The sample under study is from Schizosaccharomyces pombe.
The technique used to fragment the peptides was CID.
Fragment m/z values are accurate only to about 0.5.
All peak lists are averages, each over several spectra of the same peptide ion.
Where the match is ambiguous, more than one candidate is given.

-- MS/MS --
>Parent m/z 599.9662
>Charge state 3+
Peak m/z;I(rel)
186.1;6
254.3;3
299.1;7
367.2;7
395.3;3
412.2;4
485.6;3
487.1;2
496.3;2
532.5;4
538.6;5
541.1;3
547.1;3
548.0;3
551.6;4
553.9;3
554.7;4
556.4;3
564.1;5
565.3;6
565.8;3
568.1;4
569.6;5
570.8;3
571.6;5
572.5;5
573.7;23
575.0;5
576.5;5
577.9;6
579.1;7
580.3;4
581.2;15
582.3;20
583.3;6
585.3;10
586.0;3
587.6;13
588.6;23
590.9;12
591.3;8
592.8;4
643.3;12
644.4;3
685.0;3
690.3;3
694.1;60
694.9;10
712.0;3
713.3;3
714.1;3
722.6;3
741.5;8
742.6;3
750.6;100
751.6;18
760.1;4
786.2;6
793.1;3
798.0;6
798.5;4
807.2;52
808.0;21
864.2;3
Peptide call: ANILTTC[Carbamidomethyl]LSYFTEHK
Probability correct: 0.90
Mods: carbamidomethylation on C7
Backbone bonds with an ion: 4 of 14
Organism: Schizosaccharomyces pombe
Assignments:
y12++	750.6
y11++	694.1
y13++	807.2
y12-H2O++	741.5
b3	299.1
b2	186.1
b4	412.2
y9++	592.8